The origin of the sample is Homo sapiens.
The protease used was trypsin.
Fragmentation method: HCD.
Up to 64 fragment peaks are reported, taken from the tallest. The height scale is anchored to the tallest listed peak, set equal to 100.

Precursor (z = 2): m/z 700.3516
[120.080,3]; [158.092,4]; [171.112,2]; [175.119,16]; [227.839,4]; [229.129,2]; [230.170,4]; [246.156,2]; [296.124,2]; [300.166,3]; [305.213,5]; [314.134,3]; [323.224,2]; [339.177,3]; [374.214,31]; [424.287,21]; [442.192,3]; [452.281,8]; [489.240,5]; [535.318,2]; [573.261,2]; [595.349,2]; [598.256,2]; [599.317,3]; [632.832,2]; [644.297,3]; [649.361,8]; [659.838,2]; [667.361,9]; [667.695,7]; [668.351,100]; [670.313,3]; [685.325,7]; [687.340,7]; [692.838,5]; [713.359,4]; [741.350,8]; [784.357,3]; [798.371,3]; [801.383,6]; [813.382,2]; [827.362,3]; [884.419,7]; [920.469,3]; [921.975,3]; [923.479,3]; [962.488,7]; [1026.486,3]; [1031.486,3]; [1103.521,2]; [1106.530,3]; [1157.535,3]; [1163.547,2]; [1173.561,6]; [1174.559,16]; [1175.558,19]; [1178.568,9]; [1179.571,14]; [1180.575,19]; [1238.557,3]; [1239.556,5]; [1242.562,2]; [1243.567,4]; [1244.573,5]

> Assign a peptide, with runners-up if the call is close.
* [TMTpro]-FM[Oxidation]NPTDQAR 99%

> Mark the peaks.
[(668.351, "parent-CH4SO^2"), (374.214, "y(3)"), (424.287, "a(1)"), (175.119, "y(1)"), (452.281, "b(1)"), (649.361, "b(3)-CH4SO"), (687.340, "y(6)"), (962.488, "b(6)-CH4SO"), (884.419, "y(8)-CH4SO"), (801.383, "y(7)"), (305.213, "cleaved tag"), (489.240, "y(4)"), (158.092, "y(1)-NH3"), (713.359, "b(3)"), (670.313, "y(6)-NH3"), (120.080, "imm. F"), (314.134, "int(PTD)"), (784.357, "y(7)-NH3"), (442.192, "int(PTDQ)"), (1026.486, "b(6)"), (599.317, "b(2)"), (535.318, "b(2)-CH4SO"), (246.156, "y(2)"), (296.124, "int(PTD-H2O)"), (229.129, "y(2)-NH3"), (573.261, "y(5)-NH3")]

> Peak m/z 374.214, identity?
That's y(3) at m/z 374.214, in other words the last 3 residues (QAR), charge 1+.